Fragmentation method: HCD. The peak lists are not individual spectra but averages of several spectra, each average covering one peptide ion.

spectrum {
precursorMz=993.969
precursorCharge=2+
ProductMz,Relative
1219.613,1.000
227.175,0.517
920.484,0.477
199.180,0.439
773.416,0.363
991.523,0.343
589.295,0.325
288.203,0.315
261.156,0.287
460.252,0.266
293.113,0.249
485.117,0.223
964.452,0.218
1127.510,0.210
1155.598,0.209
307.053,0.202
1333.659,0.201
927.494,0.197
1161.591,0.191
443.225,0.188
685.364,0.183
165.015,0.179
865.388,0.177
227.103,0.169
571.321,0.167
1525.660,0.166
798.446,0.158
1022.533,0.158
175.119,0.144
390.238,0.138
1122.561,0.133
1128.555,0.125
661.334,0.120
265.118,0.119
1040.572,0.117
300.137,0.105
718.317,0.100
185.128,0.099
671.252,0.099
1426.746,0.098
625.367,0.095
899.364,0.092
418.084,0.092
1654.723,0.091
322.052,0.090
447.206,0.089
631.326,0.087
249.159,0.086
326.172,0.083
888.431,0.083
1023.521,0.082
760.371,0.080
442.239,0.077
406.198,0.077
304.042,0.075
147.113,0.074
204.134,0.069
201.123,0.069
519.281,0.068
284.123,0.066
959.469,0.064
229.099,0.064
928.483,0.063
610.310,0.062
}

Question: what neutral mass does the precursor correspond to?
1985.923 Da [(m/z − 1.00728) × 2].

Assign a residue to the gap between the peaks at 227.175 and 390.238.
The gap comes to 163.063. The residue that fits is tyrosine (Y), residue mass 163.063.

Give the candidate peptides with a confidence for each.
LLYEC(+31.99)NPMAFLAEQAGGK
Chance of being right: 0.99

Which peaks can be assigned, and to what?
147.113 (y1+), 185.128 (int. LA), 199.180 (a2+), 204.134 (y2+), 227.175 (b2+), 229.099 (int. PM), 261.156 (y3+), 265.118 (int. YE-CO), 293.113 (int. YE), 300.137 (int. PMA), 390.238 (b3+), 406.198 (int. LYE), 443.225 (y5-NH3+), 447.206 (int. PMAF), 460.252 (y5+), 519.281 (b4+), 589.295 (y6+), 610.310 (y12++), 631.326 (int. PMAFLA), 773.416 (y8+), 920.484 (y9+), 991.523 (y10+), 1122.561 (y11+), 1219.613 (y12+), 1333.659 (y13+)

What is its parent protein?
Fructose-1,6-bisphosphatase class 1 (fbp, P0A993), residues 272 to 289.

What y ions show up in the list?
y1, y2, y3, y5, y6, y8, y9, y10, y11, y12 and y13.

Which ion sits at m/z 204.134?
At m/z 204.134 the ion is y2+, which denotes the last 2 residues (GK), charge 1+.